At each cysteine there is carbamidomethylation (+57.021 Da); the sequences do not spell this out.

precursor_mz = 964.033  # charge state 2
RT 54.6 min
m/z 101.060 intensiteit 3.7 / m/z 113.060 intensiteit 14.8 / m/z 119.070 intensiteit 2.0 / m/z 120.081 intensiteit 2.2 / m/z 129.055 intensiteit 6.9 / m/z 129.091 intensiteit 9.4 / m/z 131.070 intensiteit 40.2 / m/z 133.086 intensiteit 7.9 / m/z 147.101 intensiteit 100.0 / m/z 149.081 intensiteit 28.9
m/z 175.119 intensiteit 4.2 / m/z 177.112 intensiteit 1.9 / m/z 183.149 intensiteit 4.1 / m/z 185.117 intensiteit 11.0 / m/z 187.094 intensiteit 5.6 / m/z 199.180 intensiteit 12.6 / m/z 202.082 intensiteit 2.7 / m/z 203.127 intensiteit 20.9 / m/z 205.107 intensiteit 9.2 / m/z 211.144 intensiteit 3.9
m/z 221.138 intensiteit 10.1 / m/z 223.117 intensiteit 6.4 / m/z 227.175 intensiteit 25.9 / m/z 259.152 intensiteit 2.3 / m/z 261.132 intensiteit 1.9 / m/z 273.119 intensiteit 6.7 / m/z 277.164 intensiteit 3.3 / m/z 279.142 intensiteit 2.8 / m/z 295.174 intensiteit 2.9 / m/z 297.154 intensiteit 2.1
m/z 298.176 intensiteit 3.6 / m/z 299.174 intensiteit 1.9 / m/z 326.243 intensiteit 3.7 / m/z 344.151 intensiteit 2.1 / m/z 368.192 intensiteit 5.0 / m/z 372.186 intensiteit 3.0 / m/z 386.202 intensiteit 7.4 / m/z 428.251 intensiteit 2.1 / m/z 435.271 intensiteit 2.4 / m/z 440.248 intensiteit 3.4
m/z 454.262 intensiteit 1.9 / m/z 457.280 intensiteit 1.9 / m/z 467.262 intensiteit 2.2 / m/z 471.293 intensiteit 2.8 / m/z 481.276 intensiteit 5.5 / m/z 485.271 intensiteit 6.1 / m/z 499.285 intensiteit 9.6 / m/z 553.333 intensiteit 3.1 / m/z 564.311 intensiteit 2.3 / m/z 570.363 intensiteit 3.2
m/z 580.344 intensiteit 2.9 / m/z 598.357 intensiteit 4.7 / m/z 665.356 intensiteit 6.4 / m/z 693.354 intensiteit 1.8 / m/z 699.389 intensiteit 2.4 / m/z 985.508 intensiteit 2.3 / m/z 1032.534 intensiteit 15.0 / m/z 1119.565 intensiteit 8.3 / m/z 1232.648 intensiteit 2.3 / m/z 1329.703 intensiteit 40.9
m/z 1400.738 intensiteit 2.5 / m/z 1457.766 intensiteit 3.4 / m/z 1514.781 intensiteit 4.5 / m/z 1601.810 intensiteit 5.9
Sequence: LLVSGGAPLSPEIEEFLR (99%)
Elemental formula: C88H143N21O27
Monoisotopic mass: 1926.0462 Da
Explained intensity: 32%
Bond coverage: 13 of 17
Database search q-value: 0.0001
Measured neutral mass: 1926.051 Da
Residues the ladder does not order: P11-I13, F16-L17
Fragment ions:
m/z 101.060 intensiteit 3.7 [n/a] / m/z 113.060 intensiteit 14.8 [n/a] / m/z 119.070 intensiteit 2.0 [n/a] / m/z 120.081 intensiteit 2.2 [F immonium] / m/z 129.055 intensiteit 6.9 [n/a] / m/z 129.091 intensiteit 9.4 [n/a] / m/z 131.070 intensiteit 40.2 [n/a] / m/z 133.086 intensiteit 7.9 [n/a] / m/z 147.101 intensiteit 100.0 [n/a] / m/z 149.081 intensiteit 28.9 [n/a]
m/z 175.119 intensiteit 4.2 [y1] / m/z 177.112 intensiteit 1.9 [n/a] / m/z 183.149 intensiteit 4.1 [n/a] / m/z 185.117 intensiteit 11.0 [n/a] / m/z 187.094 intensiteit 5.6 [n/a] / m/z 199.180 intensiteit 12.6 [a2] / m/z 202.082 intensiteit 2.7 [int SGG] / m/z 203.127 intensiteit 20.9 [n/a] / m/z 205.107 intensiteit 9.2 [n/a] / m/z 211.144 intensiteit 3.9 [n/a]
m/z 221.138 intensiteit 10.1 [n/a] / m/z 223.117 intensiteit 6.4 [n/a] / m/z 227.175 intensiteit 25.9 [b2] / m/z 259.152 intensiteit 2.3 [n/a] / m/z 261.132 intensiteit 1.9 [n/a] / m/z 273.119 intensiteit 6.7 [int SGGA] / m/z 277.164 intensiteit 3.3 [n/a] / m/z 279.142 intensiteit 2.8 [n/a] / m/z 295.174 intensiteit 2.9 [n/a] / m/z 297.154 intensiteit 2.1 [n/a]
m/z 298.176 intensiteit 3.6 [int PLS] / m/z 299.174 intensiteit 1.9 [n/a] / m/z 326.243 intensiteit 3.7 [b3] / m/z 344.151 intensiteit 2.1 [n/a] / m/z 368.192 intensiteit 5.0 [n/a] / m/z 372.186 intensiteit 3.0 [n/a] / m/z 386.202 intensiteit 7.4 [n/a] / m/z 428.251 intensiteit 2.1 [n/a] / m/z 435.271 intensiteit 2.4 [y3] / m/z 440.248 intensiteit 3.4 [n/a]
m/z 454.262 intensiteit 1.9 [n/a] / m/z 457.280 intensiteit 1.9 [n/a] / m/z 467.262 intensiteit 2.2 [n/a] / m/z 471.293 intensiteit 2.8 [n/a] / m/z 481.276 intensiteit 5.5 [n/a] / m/z 485.271 intensiteit 6.1 [n/a] / m/z 499.285 intensiteit 9.6 [n/a] / m/z 553.333 intensiteit 3.1 [n/a] / m/z 564.311 intensiteit 2.3 [y4] / m/z 570.363 intensiteit 3.2 [a7]
m/z 580.344 intensiteit 2.9 [b7-18] / m/z 598.357 intensiteit 4.7 [b7] / m/z 665.356 intensiteit 6.4 [y11^2+] / m/z 693.354 intensiteit 1.8 [y5] / m/z 699.389 intensiteit 2.4 [n/a] / m/z 985.508 intensiteit 2.3 [n/a] / m/z 1032.534 intensiteit 15.0 [y8] / m/z 1119.565 intensiteit 8.3 [y9] / m/z 1232.648 intensiteit 2.3 [y10] / m/z 1329.703 intensiteit 40.9 [y11]
m/z 1400.738 intensiteit 2.5 [y12] / m/z 1457.766 intensiteit 3.4 [y13] / m/z 1514.781 intensiteit 4.5 [y14] / m/z 1601.810 intensiteit 5.9 [y15]

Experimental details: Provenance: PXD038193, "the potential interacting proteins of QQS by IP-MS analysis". Sample source (organism): Arabidopsis thaliana. Enzyme: trypsin. Run on LTQ, fragmented with HCD.